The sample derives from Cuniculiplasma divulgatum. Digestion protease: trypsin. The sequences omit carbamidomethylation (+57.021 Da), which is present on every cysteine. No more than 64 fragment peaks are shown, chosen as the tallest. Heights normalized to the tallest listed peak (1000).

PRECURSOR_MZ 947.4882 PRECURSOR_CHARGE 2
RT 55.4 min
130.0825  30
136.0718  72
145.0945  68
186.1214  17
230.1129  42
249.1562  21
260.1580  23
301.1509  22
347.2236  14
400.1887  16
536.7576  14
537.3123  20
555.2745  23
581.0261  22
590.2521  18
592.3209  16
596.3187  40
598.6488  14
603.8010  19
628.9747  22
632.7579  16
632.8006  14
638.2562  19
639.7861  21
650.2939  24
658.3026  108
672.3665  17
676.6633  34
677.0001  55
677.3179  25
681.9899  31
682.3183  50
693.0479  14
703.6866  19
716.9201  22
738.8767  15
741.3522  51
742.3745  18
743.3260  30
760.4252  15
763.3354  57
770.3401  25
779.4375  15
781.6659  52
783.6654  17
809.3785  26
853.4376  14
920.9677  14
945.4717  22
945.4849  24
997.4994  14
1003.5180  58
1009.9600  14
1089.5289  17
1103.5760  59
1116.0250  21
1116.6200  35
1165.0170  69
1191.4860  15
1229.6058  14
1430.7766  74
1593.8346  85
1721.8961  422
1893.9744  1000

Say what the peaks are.
347.2236 y3, 779.4375 y7, 1003.5180 y9, 1116.6200 y10, 672.3665 y12++, 1430.7766 y13, 1593.8346 y14, 1721.8961 y16, 230.1129 b3, 301.1509 b4, 809.3785 b16-NH3++, 145.0945 a2, 1893.9744 p

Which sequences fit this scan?
TAGAYSQVISHGEFVSIK, firm